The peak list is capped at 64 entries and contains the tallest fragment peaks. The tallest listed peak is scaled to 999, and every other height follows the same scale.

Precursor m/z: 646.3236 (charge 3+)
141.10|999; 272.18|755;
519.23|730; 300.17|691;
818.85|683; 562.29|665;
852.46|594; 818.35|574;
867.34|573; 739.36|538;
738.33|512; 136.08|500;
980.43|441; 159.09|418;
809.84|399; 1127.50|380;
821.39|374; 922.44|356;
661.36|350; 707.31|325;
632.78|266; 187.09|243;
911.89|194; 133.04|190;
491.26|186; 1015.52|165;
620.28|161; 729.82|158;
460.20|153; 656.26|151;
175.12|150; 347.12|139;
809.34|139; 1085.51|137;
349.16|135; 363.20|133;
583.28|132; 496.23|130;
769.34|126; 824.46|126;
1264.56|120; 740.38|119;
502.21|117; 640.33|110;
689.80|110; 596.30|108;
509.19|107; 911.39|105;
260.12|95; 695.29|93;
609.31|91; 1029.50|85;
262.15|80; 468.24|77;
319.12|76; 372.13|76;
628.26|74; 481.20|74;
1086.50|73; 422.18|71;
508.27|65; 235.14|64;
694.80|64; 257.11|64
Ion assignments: 175.12 y1, 262.15 y2, 363.20 y3, 491.26 y4, 562.29 y5, 661.36 y6, 821.39 y7, 922.44 y8, 1085.51 y9, 583.28 b5, 852.46 b8, 1015.52 b9, 508.27 b9 2+, 824.46 a8, 640.33 precursor-H2O 3+, 133.04 immonium C(cam), 136.08 immonium Y
Match: VRPDDVGLYTC[+57.0215]VAQTSR
Assignment confidence: secure
Modified residues: carbamidomethylation on C11; Formula: C81H133N25O28S; Calculated mass: 1935.9473 Da; Precursor mass error: +0.9 ppm; Explained intensity: 27%; Backbone bonds with an ion: 10 of 16; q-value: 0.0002; Taxon: Psylliodes chrysocephalus; Measured neutral mass: 1935.949 Da
Another precursor seems to contribute: IWC[+57.0215]PNHFIC[+57.0215]STPSC[+57.0215]R (3+, m/z 645.62): 300.17 b2, 422.18 y3, 460.20 b3, 519.23 y4, 620.28 y5, 707.31 y6, 867.34 y7, 980.43 y8, 1127.50 y9, 1264.56 y10

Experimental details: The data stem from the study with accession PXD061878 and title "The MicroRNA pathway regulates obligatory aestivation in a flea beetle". The sample originates from Psylliodes chrysocephalus. Whole bodies of four females pooled, urea/thiourea extraction, chloroform/methanol precipitation, trypsin digestion in RapiGest, C18 StageTip cleanup; nano-LC reversed phase on Q Exactive HF, data-dependent top-10 HCD, label-free quantification in MaxQuant. Proteins were digested with trypsin. Ions fragmented via HCD.